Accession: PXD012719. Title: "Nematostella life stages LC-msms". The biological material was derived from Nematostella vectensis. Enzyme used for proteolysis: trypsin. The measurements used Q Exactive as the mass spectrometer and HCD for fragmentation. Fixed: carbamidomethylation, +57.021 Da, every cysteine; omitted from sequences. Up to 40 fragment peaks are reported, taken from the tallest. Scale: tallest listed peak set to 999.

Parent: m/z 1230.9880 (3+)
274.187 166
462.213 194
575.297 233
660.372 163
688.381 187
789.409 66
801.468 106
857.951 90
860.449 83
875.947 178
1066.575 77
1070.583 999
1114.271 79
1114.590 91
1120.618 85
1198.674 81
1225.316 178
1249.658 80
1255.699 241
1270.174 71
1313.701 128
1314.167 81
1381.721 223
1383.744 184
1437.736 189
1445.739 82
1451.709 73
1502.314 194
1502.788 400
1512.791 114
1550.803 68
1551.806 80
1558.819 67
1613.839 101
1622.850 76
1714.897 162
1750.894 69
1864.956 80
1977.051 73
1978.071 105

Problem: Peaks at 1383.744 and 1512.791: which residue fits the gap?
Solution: The two peaks differ by 129.047; this matches glutamate (E), residue mass 129.043.

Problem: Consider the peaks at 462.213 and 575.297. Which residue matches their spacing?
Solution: A difference of 113.084 is observed; it matches leucine or isoleucine (L/I), residue mass 113.084.

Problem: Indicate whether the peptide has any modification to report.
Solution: None to report.

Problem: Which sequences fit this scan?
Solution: WFQLILQHQNELAELLTTEQGKPLAESLGEVR
Probability: 0.99

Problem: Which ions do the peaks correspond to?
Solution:
- 274.187: y2
- 660.372: y6
- 789.409: y7
- 860.449: y8
- 1070.583: y10
- 1198.674: y11
- 1255.699: y12
- 1383.744: y13
- 1512.791: y14
- 1613.839: y15
- 1714.897: y16
- 857.951: y16^2+
- 1381.721: y25^2+
- 1445.739: y26^2+
- 1502.314: y27^2+
- 1558.819: y28^2+
- 462.213: b3
- 575.297: b4
- 688.381: b5
- 801.468: b6
- 1066.575: b8
- 1437.736: b11
- 1550.803: b12
- 1750.894: b14
- 875.947: b14^2+
- 1977.051: b16
- 1225.316: prec-17^3+
- 1551.806: b12 iso1
- 1978.071: b16 iso1

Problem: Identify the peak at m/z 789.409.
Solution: The ion at m/z 789.409 is y7, corresponding to the last 7 residues (ESLGEVR), charge 1+.

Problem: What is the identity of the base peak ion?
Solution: m/z 1070.583 is labelled y10, which refers to the last 10 residues (PLAESLGEVR), charge 1+.

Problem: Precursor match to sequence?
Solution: The deviation from the calculated m/z of 1230.9878 is +0.1 ppm.